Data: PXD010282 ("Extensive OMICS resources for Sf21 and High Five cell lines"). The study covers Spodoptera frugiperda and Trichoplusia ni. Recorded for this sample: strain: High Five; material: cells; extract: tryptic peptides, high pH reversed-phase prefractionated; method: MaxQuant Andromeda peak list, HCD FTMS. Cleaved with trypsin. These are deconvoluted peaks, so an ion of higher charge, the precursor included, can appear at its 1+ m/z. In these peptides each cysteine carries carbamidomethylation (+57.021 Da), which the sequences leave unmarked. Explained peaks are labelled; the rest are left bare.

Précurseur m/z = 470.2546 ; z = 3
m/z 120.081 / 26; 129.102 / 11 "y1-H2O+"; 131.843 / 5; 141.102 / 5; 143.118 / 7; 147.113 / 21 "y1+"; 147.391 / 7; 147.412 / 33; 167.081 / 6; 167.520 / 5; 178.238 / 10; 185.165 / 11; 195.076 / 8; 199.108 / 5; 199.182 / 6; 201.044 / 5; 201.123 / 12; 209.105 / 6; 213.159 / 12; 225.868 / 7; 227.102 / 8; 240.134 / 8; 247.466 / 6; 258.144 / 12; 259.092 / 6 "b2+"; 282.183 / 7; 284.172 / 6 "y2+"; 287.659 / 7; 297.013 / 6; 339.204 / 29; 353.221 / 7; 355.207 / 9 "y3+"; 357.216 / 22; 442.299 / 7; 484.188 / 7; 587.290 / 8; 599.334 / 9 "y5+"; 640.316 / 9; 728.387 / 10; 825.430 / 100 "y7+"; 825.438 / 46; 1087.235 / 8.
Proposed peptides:
1. EEVILPEMLAHK	0.99
Chemical formula: C63H105N15O19S
Monoisotopic mass: 1407.7432 Da
Intensity explained: 30%
Bond coverage: 6 of 11
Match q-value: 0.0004
From protein: Uncharacterized protein LOC113494233 isoform X1 (LOC113494233, A0A7E5VJ24)
Residues: 324-335
Stretches of unproven order: V3-L5, P6-E7, M8-L9